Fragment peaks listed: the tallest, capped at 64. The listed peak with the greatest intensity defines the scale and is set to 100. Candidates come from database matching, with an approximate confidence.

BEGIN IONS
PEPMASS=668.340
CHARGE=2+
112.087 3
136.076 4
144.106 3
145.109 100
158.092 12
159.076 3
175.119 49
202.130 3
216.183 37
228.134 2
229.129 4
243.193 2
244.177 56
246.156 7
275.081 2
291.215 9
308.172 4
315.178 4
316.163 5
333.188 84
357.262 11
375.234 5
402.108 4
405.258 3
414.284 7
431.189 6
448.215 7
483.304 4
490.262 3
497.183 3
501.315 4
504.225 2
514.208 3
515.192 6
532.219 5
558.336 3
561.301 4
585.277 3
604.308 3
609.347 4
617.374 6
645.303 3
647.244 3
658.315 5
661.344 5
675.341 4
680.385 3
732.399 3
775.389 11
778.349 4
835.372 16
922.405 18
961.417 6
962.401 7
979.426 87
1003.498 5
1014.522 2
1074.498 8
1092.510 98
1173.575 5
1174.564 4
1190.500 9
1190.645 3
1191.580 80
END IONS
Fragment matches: 175.119 y1, 246.156 y2, 333.188 y3, 448.215 y4, 561.301 y5, 675.341 y6, 778.349 y7, 835.372 y8, 922.405 y9, 979.426 y10, 1092.510 y11, 244.177 b1, 357.262 b2, 414.284 b3, 501.315 b4, 558.336 b5, 661.344 b6, 775.389 b7, 1003.498 b9, 158.092 y1-NH3, 229.129 y2-NH3, 315.178 y3-H2O, 316.163 y3-NH3, 431.189 y4-NH3, 658.315 y6-NH3, 961.417 y10-H2O, 962.401 y10-NH3, 1074.498 y11-H2O, 483.304 b4-H2O, 216.183 a1, 159.076 int. SA, 228.134 int. NL, 275.081 int. GCN, 112.087 Imm-R-NH3, 145.109 tag ion
Call: [+144.1021]-VIGSGCNLDSAR
P(correct): 99%
Modifications: an iTRAQ 4-plex tag on the N-terminus; Stretches of unproven order: none

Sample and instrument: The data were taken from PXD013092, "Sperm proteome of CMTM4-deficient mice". Organism of origin: Mus musculus. Recorded for this sample: material: sperm; itraq mix: Cmtm4 knockout and wild type. For digestion, trypsin was used. The instrument was Q Exactive.